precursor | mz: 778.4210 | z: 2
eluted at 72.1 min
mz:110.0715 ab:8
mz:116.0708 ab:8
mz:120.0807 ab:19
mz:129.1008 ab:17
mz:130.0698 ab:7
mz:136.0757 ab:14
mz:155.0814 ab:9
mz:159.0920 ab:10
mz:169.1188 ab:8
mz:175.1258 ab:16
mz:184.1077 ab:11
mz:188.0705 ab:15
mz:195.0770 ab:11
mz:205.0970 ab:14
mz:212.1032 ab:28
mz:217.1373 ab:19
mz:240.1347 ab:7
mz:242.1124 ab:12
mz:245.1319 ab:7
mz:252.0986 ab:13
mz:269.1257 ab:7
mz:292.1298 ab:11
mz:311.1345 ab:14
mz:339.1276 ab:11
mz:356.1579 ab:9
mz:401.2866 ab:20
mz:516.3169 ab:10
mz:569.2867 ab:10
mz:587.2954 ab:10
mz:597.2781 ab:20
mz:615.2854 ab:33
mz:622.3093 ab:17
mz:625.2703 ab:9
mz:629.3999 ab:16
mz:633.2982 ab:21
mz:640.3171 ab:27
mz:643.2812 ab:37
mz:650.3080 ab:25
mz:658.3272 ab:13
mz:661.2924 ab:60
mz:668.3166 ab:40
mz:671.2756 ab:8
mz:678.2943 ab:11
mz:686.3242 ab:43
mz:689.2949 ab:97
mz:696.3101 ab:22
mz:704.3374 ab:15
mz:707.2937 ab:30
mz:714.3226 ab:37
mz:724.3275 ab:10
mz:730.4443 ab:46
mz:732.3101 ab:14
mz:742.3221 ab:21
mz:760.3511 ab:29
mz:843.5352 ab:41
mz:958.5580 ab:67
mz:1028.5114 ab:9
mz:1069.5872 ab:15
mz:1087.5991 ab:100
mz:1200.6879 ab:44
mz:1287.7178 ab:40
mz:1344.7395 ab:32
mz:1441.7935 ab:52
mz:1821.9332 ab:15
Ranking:
* NPGSLEDLTLDILR - 99%
Modified residues: none
Theoretical neutral mass: 1554.8253 Da
Precursor mass error: +1.4 ppm
Intensity explained: 40%
Cleavages seen: 11 of 13
Stretches of unproven order: I12-R14
Fragment assignments:
mz,ion
1087.5991,y9
958.5580,y8
1441.7935,y13
730.4443,y6
1200.6879,y10
843.5352,y7
1287.7178,y11
1344.7395,y12
212.1032,b2
401.2866,y3
629.3999,y5
1069.5872,y9-H2O
252.0986,b3-NH3
242.1124,internal PGS
339.1276,b4-NH3
184.1077,a2
195.0770,b2-NH3
516.3169,y4
356.1579,b4
269.1257,b3

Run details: Cleavage enzyme: trypsin.